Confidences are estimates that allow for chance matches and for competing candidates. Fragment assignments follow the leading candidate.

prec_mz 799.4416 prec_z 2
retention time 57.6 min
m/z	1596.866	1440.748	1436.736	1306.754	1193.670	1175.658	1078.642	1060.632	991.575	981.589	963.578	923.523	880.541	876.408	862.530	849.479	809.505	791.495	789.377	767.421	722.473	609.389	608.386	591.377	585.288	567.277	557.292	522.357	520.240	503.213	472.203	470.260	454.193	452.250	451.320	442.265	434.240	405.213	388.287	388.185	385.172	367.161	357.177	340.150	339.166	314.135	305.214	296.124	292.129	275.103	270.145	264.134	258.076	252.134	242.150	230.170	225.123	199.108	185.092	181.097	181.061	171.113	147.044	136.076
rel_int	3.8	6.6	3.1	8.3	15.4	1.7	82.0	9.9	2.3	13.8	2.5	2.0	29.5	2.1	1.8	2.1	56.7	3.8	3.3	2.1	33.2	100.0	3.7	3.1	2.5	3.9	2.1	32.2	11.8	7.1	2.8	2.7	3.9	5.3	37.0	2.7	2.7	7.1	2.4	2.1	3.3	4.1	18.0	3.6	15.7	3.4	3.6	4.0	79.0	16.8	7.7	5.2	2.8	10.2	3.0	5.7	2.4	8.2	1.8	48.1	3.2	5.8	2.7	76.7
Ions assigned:
y1 451.320
y2 522.357
y3 609.389
y4 722.473
y5 809.505
y6 880.541
y7 981.589
y8 1078.642
y9 1193.670
y10 1306.754
b2 292.129
b3 405.213
b4 520.240
b7 789.377
b8 876.408
y3-H2O 591.377
y5-H2O 791.495
y6-H2O 862.530
y7-H2O 963.578
y8-H2O 1060.632
y9-H2O 1175.658
b2-NH3 275.103
b3-NH3 388.185
b4-NH3 503.213
a2 264.134
internal PT-CO 171.113
internal PT-H2O 181.097
internal PT 199.108
internal QL 242.150
internal PTA-H2O 252.134
internal PTA 270.145
internal DPT-H2O 296.124
internal DPT 314.135
internal QLD 357.177
internal DPTA 385.172
internal PTASI 470.260
internal PTASIS 557.292
immonium Y 136.076
intact tag 305.214
First choice: YQLDPTASISAK(tmtpro)
Match confidence: 99%
PTMs: a TMTpro tag on K12
Elemental formula: C65[13C]7H117N15[15N]2O23
Monoisotopic mass: 1596.8684 Da
Precursor error: +0.2 ppm
Backbone bonds with an ion: 10 of 11
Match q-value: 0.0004
Observed mass: 1596.869 Da
Residues whose order the peaks leave open: Y1-Q2

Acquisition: Sample source (organism): Rattus norvegicus. Sample conditions: material: hippocampus; time: young adult (8 weeks old at start); tmt mix: ethanol gavage and water gavage rats; fraction: 21. Protease used: trypsin. Mass spectrometer: Q Exactive HF.